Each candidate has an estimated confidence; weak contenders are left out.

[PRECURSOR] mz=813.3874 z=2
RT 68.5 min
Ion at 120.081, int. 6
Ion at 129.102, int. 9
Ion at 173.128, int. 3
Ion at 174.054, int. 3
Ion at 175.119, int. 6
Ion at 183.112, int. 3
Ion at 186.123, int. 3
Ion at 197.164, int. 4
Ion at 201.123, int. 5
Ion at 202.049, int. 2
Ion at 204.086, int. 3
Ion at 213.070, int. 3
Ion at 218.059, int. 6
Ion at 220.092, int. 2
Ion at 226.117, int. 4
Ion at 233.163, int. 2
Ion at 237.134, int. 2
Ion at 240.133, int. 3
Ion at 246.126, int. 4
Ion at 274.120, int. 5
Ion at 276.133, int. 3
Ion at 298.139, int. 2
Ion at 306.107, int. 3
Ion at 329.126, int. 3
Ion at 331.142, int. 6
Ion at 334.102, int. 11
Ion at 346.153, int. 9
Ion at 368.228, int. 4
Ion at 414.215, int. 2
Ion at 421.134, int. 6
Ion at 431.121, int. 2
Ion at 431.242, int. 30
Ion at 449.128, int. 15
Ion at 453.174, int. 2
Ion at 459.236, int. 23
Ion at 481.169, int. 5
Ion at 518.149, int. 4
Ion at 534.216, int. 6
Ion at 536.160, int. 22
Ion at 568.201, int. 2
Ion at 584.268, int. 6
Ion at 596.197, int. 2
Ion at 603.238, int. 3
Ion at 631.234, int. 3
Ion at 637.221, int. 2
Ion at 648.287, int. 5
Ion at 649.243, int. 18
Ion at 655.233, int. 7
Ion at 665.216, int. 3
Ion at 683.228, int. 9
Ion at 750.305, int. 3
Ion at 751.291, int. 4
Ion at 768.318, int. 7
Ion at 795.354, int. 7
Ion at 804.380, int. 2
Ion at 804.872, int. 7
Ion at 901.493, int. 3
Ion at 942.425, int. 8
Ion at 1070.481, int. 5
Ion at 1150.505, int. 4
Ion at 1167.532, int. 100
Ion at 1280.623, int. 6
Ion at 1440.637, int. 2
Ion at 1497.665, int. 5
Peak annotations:
mz,ion
1167.53,y9
431.24,a4
459.24,b4
346.15,b3
942.43,y7
795.35,y6
804.87,precursor-NH3++
584.27,y9++
120.08,immonium F
175.12,y1
1280.62,y10
218.06,int(GC[+57.0215])
331.14,int(GC[+57.0215]I)
1497.67,y12
648.29,y5
274.12,int(C[+57.0215]I)
1070.48,y8
1150.51,y9-NH3
246.13,int(C[+57.0215]I-CO)
226.12,int(PQ)
186.12,b2
276.13,int(QF)
329.13,b3-NH3
804.38,precursor-H2O++
1440.64,y11
Peptide candidates:
1. KGC[+57.0215]IPQFFC[+57.0215]AQNR 0.99
Chemical formula: C70H108N22O19S2 | Monoisotopic mass: 1624.7603 Da | Error: -0.0 ppm | Bond coverage: 9 of 12 | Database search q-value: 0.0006 | Organism: Stylophora pistillata | Neutral mass: 1624.760 Da

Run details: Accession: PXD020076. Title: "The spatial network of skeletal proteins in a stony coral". Sample from Stylophora pistillata. Sample conditions: material: skeleton (cleaned skeletal powder); treatment: BS3 cross-linking; extract: EDTA-insoluble skeletal organic matrix. The peptides come from proteins digested with trypsin. For these measurements the instrument was Q Exactive HF.